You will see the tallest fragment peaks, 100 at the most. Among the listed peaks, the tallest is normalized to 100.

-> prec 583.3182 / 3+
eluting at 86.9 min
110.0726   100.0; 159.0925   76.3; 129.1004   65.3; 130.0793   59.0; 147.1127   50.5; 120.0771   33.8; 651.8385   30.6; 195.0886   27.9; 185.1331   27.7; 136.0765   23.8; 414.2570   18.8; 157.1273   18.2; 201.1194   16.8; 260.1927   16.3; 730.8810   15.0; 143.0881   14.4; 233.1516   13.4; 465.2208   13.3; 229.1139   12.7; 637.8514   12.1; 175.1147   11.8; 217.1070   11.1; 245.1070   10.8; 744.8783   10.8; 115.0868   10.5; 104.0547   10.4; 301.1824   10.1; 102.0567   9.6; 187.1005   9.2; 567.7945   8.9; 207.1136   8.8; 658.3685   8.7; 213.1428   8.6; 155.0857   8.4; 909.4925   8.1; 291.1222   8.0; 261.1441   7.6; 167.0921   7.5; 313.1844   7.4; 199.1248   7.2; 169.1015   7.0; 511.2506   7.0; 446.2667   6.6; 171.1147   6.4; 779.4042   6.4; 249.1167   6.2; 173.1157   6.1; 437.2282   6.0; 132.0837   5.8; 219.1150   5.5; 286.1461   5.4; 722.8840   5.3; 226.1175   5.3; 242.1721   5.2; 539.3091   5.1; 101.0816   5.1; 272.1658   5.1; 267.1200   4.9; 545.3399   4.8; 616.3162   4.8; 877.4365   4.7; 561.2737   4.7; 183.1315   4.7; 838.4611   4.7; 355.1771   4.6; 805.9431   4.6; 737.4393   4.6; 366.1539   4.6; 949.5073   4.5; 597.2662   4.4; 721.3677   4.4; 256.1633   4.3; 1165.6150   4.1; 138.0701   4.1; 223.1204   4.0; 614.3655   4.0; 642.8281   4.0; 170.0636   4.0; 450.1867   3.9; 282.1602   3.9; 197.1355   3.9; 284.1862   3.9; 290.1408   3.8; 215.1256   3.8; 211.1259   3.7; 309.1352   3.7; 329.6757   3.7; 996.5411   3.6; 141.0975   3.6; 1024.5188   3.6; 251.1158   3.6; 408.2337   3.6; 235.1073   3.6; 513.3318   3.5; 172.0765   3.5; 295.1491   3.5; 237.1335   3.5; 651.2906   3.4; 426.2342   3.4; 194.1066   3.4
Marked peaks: y1 +K (147.1127), y2 +I (260.1927), y5 +PAW (614.3655), y14++ (805.9431), b2 +HG (195.0886), b3 +N (309.1352), b4 +G (366.1539), b5 +V (465.2208), b9++ (511.2506), b10++ +I (567.7945), b11++ +P (616.3162), b12++ +A (651.8385), b13++ +W (744.8783), y3-NH3++ (215.1256), b3-H2O (291.1222), b12-H2O++ (642.8281), a2 (167.0921), a5 (437.2282), int PAW (355.1771), imm. H (110.0726), imm. W (159.0925)
Matches:
1. HGNGVWVDRIPAWIK, 99%
Mods: none | Molecular formula: C82H122N24O19 | Monoisotopic mass: 1746.9318 Da | Precursor error: +0.6 ppm | Matched intensity: 36% | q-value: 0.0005 | Precursor neutral mass: 1746.933 Da | Order not shown by the fragments: W6-R9

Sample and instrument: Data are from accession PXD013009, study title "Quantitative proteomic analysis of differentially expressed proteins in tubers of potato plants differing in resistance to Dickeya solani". The sample originates from Solanum tuberosum. Protein cleavage by trypsin. The experiment used Q Exactive as its mass spectrometer.